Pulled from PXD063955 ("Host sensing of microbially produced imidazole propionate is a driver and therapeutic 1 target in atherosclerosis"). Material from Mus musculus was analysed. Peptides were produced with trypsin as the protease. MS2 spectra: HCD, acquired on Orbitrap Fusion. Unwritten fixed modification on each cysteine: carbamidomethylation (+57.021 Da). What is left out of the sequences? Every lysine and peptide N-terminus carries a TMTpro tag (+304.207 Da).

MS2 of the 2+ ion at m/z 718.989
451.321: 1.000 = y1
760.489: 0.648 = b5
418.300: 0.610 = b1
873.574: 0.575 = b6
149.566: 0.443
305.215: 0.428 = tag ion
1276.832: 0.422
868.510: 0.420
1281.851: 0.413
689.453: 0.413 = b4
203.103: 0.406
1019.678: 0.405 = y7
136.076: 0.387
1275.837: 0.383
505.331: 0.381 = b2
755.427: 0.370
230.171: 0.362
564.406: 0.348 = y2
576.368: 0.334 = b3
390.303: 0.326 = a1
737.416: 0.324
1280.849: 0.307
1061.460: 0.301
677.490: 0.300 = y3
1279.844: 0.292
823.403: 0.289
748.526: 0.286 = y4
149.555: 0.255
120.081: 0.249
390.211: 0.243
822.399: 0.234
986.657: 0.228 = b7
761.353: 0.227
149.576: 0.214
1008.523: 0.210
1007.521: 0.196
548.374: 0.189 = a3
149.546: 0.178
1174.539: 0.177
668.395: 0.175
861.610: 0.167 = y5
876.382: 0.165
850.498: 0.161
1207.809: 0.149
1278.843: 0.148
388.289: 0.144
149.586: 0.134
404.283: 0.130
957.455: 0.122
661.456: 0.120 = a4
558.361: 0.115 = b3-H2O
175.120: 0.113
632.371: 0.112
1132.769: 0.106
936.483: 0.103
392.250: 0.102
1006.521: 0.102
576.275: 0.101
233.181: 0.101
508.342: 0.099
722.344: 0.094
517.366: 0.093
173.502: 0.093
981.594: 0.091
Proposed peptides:
* ISALALLK (near certain, 99%)
Formula: C55[13C]14H123N11[15N]4O16 | Backbone bonds with an ion: 7 of 7 | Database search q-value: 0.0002 | Organism: Mus musculus | Residues the ladder does not order: none
Probable second peptide in the scan: SIYSLILGQDNAADQSR [z=3] - y1 175.120, y3 390.211, y5 576.275, b3 668.395, b4 755.427, y7 761.353, b5 868.510, y8 876.382, b6 981.594, y10 1061.460, y11 1174.539